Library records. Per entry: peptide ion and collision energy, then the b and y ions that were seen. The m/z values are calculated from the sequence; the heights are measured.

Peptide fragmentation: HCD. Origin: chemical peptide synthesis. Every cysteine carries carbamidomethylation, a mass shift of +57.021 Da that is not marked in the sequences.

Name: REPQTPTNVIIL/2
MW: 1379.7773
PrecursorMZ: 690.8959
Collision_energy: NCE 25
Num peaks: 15
245.186 290 y(2)
286.151 20 b(2)
358.270 20 y(3)
462.730 80 b(8)++
511.262 20 b(4)
512.265 999 b(9)++
568.807 490 b(10)++
612.310 90 b(5)
625.349 220 b(11)++
769.482 20 y(7)
810.410 20 b(7)
924.453 80 b(8)
1023.522 400 b(9)
1136.606 569 b(10)
1249.690 20 b(11)

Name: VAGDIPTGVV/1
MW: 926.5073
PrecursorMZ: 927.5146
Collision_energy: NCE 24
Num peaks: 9
343.161 30 b(4)
456.245 80 b(5)
472.277 999 y(5)
553.298 20 b(6)
585.361 40 y(6)
654.346 30 b(7)
711.367 60 b(8)
757.409 20 y(8)
810.436 280 b(9)

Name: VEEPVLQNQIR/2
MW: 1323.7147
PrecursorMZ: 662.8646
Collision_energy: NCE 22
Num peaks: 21
175.119 60 y(1)
229.118 430 b(2)
288.203 40 y(2)
358.161 320 b(3)
386.227 30 y(6)++
416.262 30 y(3)
435.761 10 y(7)++
455.214 30 b(4)
484.288 999 y(8)++
530.305 150 y(4)
548.809 350 y(9)++
554.282 70 b(5)
613.330 30 y(10)++
658.363 180 y(5)
667.366 70 b(6)
771.447 150 y(6)
795.425 30 b(7)
870.516 30 y(7)
967.568 380 y(8)
1096.611 90 y(9)
1150.610 10 b(10)

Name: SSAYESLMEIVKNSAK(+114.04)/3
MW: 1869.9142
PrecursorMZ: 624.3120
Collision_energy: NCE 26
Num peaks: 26
131.081 30 y(1)++
175.071 500 b(2)
246.108 230 b(3)
261.156 659 y(1)
332.193 120 y(2)
380.719 30 y(6)++
409.172 100 b(4)
419.225 80 y(3)
501.783 40 y(8)++
533.268 110 y(4)
538.214 60 b(5)
567.303 130 y(9)++
623.845 859 y(10)++
661.363 350 y(5)
667.361 420 y(11)++
731.882 829 y(12)++
760.431 380 y(6)
770.372 40 b(14)++
813.414 999 y(13)++
848.932 919 y(14)++
873.515 190 y(7)
892.448 280 y(15)++
998.414 60 b(9)
1002.558 260 y(8)
1133.598 160 y(9)
1333.714 30 y(11)

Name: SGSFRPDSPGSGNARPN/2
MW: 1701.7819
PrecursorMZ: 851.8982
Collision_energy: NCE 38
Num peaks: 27
145.061 40 b(2)
230.114 338 y(2)
232.093 122 b(3)
379.161 27 b(4)
386.215 27 y(3)
535.262 297 b(5)
538.244 13 b(11)++
566.755 13 b(12)++
584.771 40 y(12)++
628.316 27 y(6)
659.295 27 b(14)++
715.348 27 y(7)
737.345 310 b(15)++
747.342 999 b(7)
772.370 27 y(8)
779.871 13 y(15)++
785.871 67 b(16)++
834.374 230 b(8)
869.422 230 y(9)
956.454 594 y(10)
988.448 54 b(10)
1071.481 40 y(11)
1075.480 40 b(11)
1132.502 40 b(12)
1168.534 364 y(12)
1246.545 54 b(13)
1317.582 27 b(14)

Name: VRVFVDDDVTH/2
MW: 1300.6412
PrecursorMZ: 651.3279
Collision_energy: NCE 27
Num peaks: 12
156.077 999 y(1)
257.124 559 y(2)
356.193 80 y(3)
471.220 70 y(4)
573.793 90 b(10)++
586.247 120 y(5)
601.382 40 b(5)
716.409 170 b(6)
831.436 90 b(7)
946.463 400 b(8)
1045.531 420 b(9)
1146.579 569 b(10)

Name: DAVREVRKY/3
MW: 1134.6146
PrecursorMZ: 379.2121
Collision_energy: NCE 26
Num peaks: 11
182.081 60 y(1)
187.071 100 b(2)
283.176 360 y(4)++
425.748 140 y(6)++
466.277 50 y(3)
475.283 999 y(7)++
477.778 150 b(8)++
510.801 380 y(8)++
565.346 20 y(4)
571.283 180 b(5)
694.388 30 y(5)

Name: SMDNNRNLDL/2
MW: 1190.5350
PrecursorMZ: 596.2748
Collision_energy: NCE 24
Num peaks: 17
132.102 185 y(1)
219.080 204 b(2)
247.129 351 y(2)
334.107 204 b(3)
360.213 37 y(3)
416.672 55 b(7)++
473.214 148 b(8)++
530.727 999 b(9)++
552.759 37 y(9)++
630.357 37 y(5)
718.294 55 b(6)
744.400 74 y(6)
832.337 111 b(7)
858.443 111 y(7)
945.421 333 b(8)
973.470 444 y(8)
1060.448 204 b(9)

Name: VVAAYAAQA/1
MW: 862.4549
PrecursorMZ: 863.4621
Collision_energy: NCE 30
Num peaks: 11
199.144 220 b(2)
218.114 280 y(2)
270.181 899 b(3)
289.151 210 y(3)
341.218 999 b(4)
360.188 240 y(4)
504.282 569 b(5)
523.251 120 y(5)
575.319 609 b(6)
646.356 240 b(7)
774.414 50 b(8)